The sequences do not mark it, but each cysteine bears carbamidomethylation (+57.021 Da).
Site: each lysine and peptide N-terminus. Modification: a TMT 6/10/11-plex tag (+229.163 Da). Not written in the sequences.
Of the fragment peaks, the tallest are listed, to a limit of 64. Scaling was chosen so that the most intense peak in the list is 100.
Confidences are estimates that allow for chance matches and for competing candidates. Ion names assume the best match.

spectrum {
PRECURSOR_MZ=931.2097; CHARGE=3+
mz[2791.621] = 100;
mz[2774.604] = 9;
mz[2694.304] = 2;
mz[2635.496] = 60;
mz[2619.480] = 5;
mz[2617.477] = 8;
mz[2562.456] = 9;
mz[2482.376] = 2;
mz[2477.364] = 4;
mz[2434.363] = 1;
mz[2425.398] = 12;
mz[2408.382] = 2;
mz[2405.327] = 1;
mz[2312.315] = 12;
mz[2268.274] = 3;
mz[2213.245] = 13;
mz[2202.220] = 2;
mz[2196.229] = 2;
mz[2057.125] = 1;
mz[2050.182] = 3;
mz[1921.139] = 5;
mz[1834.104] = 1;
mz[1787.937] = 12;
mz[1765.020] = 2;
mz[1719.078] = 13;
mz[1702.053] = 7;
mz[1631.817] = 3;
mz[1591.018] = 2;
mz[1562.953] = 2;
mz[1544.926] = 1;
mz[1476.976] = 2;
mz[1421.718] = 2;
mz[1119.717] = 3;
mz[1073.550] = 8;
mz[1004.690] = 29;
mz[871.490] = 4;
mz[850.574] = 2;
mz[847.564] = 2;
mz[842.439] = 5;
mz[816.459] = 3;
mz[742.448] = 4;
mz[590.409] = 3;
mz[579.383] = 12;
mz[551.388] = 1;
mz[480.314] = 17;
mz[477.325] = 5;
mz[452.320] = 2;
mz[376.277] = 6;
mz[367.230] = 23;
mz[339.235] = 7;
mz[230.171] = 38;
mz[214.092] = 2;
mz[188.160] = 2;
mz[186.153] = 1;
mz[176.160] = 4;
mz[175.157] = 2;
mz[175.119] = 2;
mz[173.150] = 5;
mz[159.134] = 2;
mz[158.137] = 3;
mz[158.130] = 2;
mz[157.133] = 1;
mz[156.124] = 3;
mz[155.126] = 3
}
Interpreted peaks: y1 376.277, y2 477.325, y3 590.409, y5 1004.690, y6 1119.717, y7 1476.976, y8 1591.018, y9 1719.078, y10 1834.104, y11 1921.139, y12 2050.182, y13 2213.245, y14 2312.315, y15 2425.398, b1 367.230, b2 480.314, b3 579.383, b4 742.448, b5 871.490, b7 1073.550, b11 1787.937, b13 2202.220, y9-17 1702.053, y13-17 2196.229, y15-17 2408.382, a1 339.235, a2 452.320, a3 551.388, prec 2791.621, intact tag 230.171
Peptide candidates:
1. HLVYESDQNKDGKLTK 99%
Precursor mass error: +0.8 ppm
Intensity explained: 69%
Backbone bonds with an ion: 14 of 15
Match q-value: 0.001
Protein match: Calumenin (CALU, O43852)

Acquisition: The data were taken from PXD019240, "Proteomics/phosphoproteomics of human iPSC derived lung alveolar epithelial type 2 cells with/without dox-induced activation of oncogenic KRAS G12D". The sample derives from Homo sapiens. Conditions of this sample: strain: iPSC line with NKX2-1 GFP and SFTPC tdTomato reporters; material: iPSC-derived alveolar epithelial type 2 cells; genotype: doxycycline-inducible KRAS G12D in AAVS1; extract: whole proteome; tmt mix: doxycycline vs vehicle. enzyme=trypsin. Spectra from Q Exactive HF-X. Fragment m/z values are singly charged equivalents where a charge could be assigned, and as recorded otherwise.